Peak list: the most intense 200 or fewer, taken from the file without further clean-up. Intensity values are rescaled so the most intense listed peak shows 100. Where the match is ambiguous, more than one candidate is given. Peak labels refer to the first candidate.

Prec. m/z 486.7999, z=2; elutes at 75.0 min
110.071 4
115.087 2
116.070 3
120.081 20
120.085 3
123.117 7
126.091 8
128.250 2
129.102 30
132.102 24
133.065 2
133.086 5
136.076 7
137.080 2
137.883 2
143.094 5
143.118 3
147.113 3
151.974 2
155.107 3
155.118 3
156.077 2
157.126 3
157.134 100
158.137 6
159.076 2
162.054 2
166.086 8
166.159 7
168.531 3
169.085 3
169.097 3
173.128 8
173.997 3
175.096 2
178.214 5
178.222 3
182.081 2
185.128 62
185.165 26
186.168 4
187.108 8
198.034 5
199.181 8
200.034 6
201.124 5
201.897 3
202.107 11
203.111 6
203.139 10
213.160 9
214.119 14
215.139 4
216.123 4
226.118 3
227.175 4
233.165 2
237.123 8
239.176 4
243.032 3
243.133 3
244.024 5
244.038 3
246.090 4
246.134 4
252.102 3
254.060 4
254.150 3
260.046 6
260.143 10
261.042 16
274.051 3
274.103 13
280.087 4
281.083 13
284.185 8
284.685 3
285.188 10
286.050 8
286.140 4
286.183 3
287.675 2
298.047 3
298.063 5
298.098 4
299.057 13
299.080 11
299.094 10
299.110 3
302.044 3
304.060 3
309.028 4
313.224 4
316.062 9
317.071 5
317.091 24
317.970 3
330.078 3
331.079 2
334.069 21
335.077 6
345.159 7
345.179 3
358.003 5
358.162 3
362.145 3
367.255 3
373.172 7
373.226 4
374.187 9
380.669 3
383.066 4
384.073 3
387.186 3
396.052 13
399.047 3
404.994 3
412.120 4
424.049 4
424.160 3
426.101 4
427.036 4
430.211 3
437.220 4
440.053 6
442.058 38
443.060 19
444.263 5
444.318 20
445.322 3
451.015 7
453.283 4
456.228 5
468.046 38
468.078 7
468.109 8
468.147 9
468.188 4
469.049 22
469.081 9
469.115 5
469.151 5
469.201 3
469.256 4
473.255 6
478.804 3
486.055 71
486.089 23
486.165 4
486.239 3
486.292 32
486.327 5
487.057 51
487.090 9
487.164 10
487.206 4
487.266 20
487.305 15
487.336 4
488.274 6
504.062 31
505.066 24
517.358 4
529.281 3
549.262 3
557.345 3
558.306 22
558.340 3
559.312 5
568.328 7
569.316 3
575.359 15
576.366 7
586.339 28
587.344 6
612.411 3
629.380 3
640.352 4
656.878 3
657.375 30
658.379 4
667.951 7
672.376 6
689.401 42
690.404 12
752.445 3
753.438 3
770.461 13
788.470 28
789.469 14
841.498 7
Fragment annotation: y1 +L = 132.102; y2 +A = 203.139; y4 +KL = 444.318; y5 +M = 575.359; y6 +N = 689.401; y7 +V = 788.470; b2 +AL = 185.128; b5 +VNM = 529.281; b6 +K = 657.375; b7 +L = 770.461; b8 +A = 841.498; y6-NH3 = 672.376; b6-NH3 = 640.352; b7-H2O = 752.445; b7-NH3 = 753.438; a2 = 157.134; a6 = 629.380; int KLA = 313.224; int VNM = 345.159; int MKL = 373.226; int NMK = 374.187; int MKLA = 444.263; int VNMK = 473.255; int NMKL = 487.266; a2 M+1 = 158.137; y4 M+1 = 445.322; int NMKL M+1 = 488.274; y5 M+1 = 576.366; b6 M+1 = 658.379; y6 M+1 = 690.404; y7 M+1 = 789.469
Call: ALVNMKLAL
Est. probability: 99%
Modifications: none | Chemical formula: C44H81N11O11S | Intensity explained: 28% | Bond coverage: 7 of 8 | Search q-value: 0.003 | Protein's organism: Homo sapiens | Residues the ladder does not order: A1-L2

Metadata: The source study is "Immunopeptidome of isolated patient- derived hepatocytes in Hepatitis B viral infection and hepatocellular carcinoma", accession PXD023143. Organism: Homo sapiens. Experimental condition: extract: HLA-I bound peptides (immunoprecipitation). Sample preparation did not include digestion with a protease. How were the spectra acquired? On Orbitrap Fusion Lumos, using HCD.